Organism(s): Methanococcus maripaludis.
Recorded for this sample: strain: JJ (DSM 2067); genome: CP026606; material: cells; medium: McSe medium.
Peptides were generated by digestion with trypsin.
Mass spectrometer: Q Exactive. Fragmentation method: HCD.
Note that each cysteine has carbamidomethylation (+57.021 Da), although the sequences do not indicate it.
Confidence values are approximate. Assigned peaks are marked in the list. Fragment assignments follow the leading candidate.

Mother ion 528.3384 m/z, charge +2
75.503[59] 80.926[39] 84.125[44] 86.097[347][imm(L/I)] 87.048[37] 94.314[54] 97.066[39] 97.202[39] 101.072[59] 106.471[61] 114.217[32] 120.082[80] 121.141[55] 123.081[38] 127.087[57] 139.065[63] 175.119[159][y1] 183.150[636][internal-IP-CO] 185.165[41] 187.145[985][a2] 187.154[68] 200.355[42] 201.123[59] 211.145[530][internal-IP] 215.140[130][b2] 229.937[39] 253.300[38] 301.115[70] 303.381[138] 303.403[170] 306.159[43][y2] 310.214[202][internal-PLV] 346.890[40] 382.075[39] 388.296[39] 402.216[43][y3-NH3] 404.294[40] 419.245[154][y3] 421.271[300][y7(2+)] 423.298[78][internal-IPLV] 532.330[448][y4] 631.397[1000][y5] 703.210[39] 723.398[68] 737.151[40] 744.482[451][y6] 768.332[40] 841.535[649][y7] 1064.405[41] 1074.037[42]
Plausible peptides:
1. TIPLVILMR, 99%
PTMs: none | Precursor mass error: +4.7 ppm | Explained intensity: 77% | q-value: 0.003 | Measured neutral mass: 1054.662 Da | Cleavage: one end was not made by the enzyme | Order taken from the database: T1-I2